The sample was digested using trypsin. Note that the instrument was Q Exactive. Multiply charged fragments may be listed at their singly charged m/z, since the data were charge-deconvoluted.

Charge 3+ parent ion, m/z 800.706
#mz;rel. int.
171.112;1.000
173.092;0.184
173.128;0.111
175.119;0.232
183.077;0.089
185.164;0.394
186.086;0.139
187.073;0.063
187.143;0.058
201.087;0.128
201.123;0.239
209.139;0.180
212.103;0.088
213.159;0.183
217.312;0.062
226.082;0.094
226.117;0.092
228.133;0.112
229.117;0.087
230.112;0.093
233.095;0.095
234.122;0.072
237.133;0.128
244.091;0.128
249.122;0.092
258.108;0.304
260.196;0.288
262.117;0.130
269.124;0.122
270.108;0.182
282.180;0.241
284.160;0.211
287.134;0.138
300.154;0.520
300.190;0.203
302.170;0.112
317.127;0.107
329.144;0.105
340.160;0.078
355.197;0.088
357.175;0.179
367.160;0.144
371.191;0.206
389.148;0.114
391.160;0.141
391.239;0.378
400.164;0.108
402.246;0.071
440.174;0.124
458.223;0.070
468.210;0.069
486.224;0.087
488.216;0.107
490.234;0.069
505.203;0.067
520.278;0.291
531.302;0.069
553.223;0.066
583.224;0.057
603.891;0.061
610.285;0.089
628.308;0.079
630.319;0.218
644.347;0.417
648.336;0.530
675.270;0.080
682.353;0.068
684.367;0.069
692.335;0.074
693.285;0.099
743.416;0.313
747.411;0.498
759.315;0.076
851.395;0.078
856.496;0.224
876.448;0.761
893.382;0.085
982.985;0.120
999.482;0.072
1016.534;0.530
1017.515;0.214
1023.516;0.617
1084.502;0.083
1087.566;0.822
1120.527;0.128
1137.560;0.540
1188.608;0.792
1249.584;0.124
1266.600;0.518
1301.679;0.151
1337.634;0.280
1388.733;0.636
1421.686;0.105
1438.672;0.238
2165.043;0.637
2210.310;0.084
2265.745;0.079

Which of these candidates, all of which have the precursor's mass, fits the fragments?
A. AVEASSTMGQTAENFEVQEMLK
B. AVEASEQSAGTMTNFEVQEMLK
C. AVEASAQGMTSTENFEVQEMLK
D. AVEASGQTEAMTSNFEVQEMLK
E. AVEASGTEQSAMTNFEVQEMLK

Choice A (AVEASSTMGQTAENFEVQEMLK).

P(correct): 99%
Peak annotations: 171.112 is b2 | 260.196 is y2 | 269.124 is internal GQT-H2O | 287.134 is internal GQT | 300.154 is b3 | 317.127 is internal MGQ | 357.175 is internal EVQ | 371.191 is b4 | 389.148 is internal QEM | 391.160 is internal ENF | 391.239 is y3 | 458.223 is b5 | 488.216 is internal VQEM | 520.278 is y4 | 648.336 is y5 | 747.411 is y6 | 876.448 is y7 | 1023.516 is y8 | 1120.527 is y9-NH3 | 1137.560 is y9 | 1249.584 is y10-NH3 | 1266.600 is y10 | 1337.634 is y11 | 1438.672 is y12